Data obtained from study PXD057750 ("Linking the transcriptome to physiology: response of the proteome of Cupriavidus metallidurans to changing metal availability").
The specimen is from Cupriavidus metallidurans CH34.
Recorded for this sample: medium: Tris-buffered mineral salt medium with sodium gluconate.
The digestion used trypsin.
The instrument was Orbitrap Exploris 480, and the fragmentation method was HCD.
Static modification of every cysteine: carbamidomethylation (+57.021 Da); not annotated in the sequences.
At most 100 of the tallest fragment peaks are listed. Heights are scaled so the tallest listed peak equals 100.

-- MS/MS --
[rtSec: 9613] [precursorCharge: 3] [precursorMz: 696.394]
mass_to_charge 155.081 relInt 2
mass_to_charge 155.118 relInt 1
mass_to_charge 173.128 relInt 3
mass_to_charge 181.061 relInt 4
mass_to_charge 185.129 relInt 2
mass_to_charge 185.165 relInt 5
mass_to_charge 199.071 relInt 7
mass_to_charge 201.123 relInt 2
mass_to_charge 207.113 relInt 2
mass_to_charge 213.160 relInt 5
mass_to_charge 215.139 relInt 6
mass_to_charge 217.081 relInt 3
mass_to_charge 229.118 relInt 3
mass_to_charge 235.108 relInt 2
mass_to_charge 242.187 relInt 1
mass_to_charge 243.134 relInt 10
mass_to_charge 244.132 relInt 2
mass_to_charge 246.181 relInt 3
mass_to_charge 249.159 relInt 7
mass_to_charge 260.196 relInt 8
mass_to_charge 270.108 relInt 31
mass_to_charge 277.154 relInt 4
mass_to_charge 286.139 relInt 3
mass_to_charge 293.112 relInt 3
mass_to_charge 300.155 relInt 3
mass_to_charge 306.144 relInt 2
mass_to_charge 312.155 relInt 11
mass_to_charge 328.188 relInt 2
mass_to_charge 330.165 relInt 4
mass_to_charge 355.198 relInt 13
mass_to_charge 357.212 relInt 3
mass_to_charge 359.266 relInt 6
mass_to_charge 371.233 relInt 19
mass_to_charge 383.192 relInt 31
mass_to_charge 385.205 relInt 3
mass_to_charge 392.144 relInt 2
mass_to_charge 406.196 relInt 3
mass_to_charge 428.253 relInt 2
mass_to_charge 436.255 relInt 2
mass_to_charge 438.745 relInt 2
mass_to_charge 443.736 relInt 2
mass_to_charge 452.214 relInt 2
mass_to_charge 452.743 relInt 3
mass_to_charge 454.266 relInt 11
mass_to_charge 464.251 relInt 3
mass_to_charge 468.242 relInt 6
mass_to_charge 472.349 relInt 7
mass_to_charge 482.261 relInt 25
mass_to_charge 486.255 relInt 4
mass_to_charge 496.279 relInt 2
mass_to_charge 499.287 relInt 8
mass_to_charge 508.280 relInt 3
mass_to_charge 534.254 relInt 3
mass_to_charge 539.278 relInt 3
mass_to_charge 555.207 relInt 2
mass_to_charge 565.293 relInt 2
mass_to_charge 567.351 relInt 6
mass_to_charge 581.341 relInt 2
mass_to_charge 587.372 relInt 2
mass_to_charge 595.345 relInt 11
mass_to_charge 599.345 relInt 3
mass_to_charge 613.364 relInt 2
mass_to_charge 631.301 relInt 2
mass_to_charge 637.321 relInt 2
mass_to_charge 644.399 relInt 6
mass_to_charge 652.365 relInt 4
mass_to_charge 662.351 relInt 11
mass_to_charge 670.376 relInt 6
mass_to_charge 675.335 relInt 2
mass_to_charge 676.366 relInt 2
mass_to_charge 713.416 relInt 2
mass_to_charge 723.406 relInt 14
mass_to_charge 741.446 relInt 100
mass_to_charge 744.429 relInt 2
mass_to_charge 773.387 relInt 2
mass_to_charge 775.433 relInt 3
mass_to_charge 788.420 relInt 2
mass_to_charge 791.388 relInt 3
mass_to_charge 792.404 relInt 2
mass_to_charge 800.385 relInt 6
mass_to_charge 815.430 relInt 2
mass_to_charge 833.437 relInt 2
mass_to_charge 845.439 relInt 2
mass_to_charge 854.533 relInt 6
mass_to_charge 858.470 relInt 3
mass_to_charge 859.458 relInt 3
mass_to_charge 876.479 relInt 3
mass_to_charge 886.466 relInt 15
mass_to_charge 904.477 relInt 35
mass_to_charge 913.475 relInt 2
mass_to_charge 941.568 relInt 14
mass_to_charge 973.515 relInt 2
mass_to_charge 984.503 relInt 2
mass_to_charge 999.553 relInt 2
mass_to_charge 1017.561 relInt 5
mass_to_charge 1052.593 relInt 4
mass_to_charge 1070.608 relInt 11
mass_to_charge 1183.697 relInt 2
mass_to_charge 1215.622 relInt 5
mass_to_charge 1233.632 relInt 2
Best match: ELKDIAAYIESLPGDLVLK [99%]
Elemental formula: C96H159N21O30 | Monoisotopic mass: 2086.1562 Da | Matched intensity: 79% | Bond coverage: 15 of 18 | From protein: Cytochrome c553 (Rmet_0988, Q1LPQ2) | Precursor neutral mass: 2086.160 Da
Annotation: PG internal (155.081) | SL-CO internal (173.128) | IA internal (185.129) | ES-H2O internal (199.071) | SL internal (201.123) | AY-CO internal (207.113) | a2 (215.139) | ES internal (217.081) | DI internal (229.118) | AY internal (235.108) | y2-H2O (242.187) | b2 (243.134) | YI-CO internal (249.159) | y2 (260.196) | PGD internal (270.108) | YI internal (277.154) | GDL internal (286.139) | DIA internal (300.155) | AAY internal (306.144) | IES-H2O internal (312.155) | DLV internal (328.188) | IES internal (330.165) | SLPG internal (355.198) | LKD internal (357.212) | y3 (359.266) | b3 (371.233) | LPGD internal (383.192) | GDLV internal (385.205) | YIE internal (406.196) | KDIA internal (428.253) | b8-H2O 2+ (443.736) | b8 2+ (452.743) | b4-H2O (468.242) | y4 (472.349) | PGDLV internal (482.261) | b4 (486.255) | b10-NH3 2+ (565.293) | y5 (587.372) | PGDLVL internal (595.345) | b5 (599.345) | y6 (644.399) | b6-H2O (652.365) | b6 (670.376) | b7-H2O (723.406) | y7 (741.446) | y8 (854.533) | a8 (876.479) | b8-H2O (886.466) | b8 (904.477) | y9 (941.568) | b9-H2O (999.553) | b9 (1017.561) | y10-H2O (1052.593) | y10 (1070.608) | y11 (1183.697) | b11-H2O (1215.622) | b11 (1233.632)
Likely also present: VLAFEDLGMEAIYEFDVK [z=3] - b2 (213.160) | y2 (246.181) | y4 (508.280) | y5 (637.321) | b6 (675.335) | b7 (788.420) | y6 (800.385) | b8 (845.439) | y8 (984.503)